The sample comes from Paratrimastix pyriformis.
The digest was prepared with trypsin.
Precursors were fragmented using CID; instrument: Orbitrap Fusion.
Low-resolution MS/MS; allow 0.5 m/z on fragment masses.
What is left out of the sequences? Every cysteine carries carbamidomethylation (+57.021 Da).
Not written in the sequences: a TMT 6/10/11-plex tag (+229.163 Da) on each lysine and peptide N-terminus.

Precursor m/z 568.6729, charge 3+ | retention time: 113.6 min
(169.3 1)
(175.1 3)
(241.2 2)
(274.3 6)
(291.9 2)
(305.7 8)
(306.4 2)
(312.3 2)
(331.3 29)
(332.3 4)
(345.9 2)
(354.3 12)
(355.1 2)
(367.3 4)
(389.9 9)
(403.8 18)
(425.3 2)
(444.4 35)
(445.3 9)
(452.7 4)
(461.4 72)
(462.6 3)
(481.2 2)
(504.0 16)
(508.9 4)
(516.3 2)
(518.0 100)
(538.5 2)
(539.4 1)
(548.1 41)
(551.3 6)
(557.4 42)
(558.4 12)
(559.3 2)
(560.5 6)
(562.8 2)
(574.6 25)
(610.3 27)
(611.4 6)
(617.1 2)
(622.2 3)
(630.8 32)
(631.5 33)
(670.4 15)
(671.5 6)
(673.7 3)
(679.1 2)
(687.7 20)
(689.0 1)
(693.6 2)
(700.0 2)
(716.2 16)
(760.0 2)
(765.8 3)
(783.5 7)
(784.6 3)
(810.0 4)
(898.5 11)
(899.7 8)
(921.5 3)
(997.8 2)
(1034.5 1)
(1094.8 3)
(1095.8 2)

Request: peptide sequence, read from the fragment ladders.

From precursor m/z 568.6729 and charge 3+, the neutral mass comes to 1702.997 Da.

y series read C-terminus first; origin at water plus a proton (19.018):
y1 175.1: +156.1 = R
y2 274.3: +99.2 = V
y3 331.3: +57.0 = G
y4 444.4: +113.1 = L/I
y5 557.4: +113.0 = L/I
y6 670.4: +113.0 = L/I
y7 783.5: +113.1 = L/I
y8 898.5: +115.0 = D
y9 997.8: +99.3 = V
y10 1094.8: +97.0 = P
Going from the last y ion to the whole peptide (MH+): 609.2 = an unresolved gap

For the b series, read from the N-terminus and start from a proton (1.007):
b1 367.3: +366.3 = H with the terminal +229.16
b2 481.2: +113.9 = N
b3 610.3: +129.1 = E
b(n) 921.5: +311.2 = an unresolved gap
b(n) 1034.5: +113.0 = L/I

We match the spectrum to HNEPVDLLLIGVR, calculated mass 1702.993 Da. Caveat: nothing in these steps tells L from I.

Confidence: 99%
Annotated peaks: 518.0 [b7 2+], 461.4 [b6 2+], 557.4 [y5], 548.1 [y10 2+], 444.4 [y4], 630.8 [b9 2+], 331.3 [y3], 610.3 [b3], 574.6 [b8 2+], 687.7 [b10 2+], 403.8 [b5 2+], 716.2 [b11 2+], 670.4 [y6], 354.3 [b4 2+], 558.4 [y5 M+1], 898.5 [y8], 445.3 [y4 M+1], 899.7 [y8 M+1], 305.7 [b3 2+], 783.5 [y7], 274.3 [y2], 671.5 [y6 M+1], 611.4 [b3 M+1], 367.3 [b1], 784.6 [y7 M+1], 765.8 [b12 2+], 175.1 [y1], 1094.8 [y10], 921.5 [b6], 481.2 [b2], 241.2 [b2 2+], 997.8 [y9], 1034.5 [b7]